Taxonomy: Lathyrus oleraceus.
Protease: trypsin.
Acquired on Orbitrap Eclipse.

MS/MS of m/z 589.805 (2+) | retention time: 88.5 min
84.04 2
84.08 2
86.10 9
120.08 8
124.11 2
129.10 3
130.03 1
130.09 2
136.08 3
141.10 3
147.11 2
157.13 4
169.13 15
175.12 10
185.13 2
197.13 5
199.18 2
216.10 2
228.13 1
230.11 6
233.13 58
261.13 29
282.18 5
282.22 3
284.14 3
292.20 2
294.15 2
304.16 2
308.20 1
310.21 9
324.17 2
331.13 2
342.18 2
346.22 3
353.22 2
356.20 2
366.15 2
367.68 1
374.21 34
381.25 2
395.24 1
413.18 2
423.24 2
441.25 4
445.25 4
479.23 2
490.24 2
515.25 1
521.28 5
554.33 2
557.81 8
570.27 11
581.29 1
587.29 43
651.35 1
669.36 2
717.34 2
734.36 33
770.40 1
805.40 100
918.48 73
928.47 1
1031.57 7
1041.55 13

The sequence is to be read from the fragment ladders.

Precursor: m/z 589.805; charge: 2+; neutral mass: 1177.595 Da.

The y ions, taken from the C-terminus, build up from water plus a proton (19.018):
y1 175.12: +156.10 = R
y2 304.16: +129.04 = E
y3 490.24: +186.08 = W
y4 587.29: +97.05 = P
y5 734.36: +147.07 = F
y6 805.40: +71.04 = A
y7 918.48: +113.08 = L/I
y8 1031.57: +113.09 = L/I
From the last y ion to the intact peptide (MH+): 147.03 = M(+15.99)

b fragments, read from the N-terminus, starting with one proton (1.007):
b2 261.13: +260.12 = a gap (could be L/I + M(+15.99), or P + Y, in either order)
b3 374.21: +113.08 = L/I
b4 445.25: +71.04 = A

Answer: the peptide is M[+15.9949]LIAFPWER, with calculated mass 1177.595 Da. Note that the steps do not separate L from I.

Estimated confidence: high, 99%
Peak annotations: 84.04 (immonium E-H2O); 86.10 (immonium L/I); 120.08 (immonium F); 157.13 (IA-CO internal); 175.12 (y1); 185.13 (IA internal); 197.13 (b2-CH4SO); 233.13 (a2); 261.13 (b2); 284.14 (PW internal); 294.15 (y4²⁺); 304.16 (y2); 310.21 (b3-CH4SO); 346.22 (a3); 356.20 (b3-H2O); 367.68 (y5²⁺); 374.21 (b3); 381.25 (b4-CH4SO); 413.18 (PWE internal); 445.25 (b4); 490.24 (y3); 557.81 (precursor-CH4SO²⁺); 570.27 (y4-NH3); 581.29 (precursor-NH3²⁺); 587.29 (y4); 717.34 (y5-NH3); 734.36 (y5); 805.40 (y6); 918.48 (y7); 1031.57 (y8)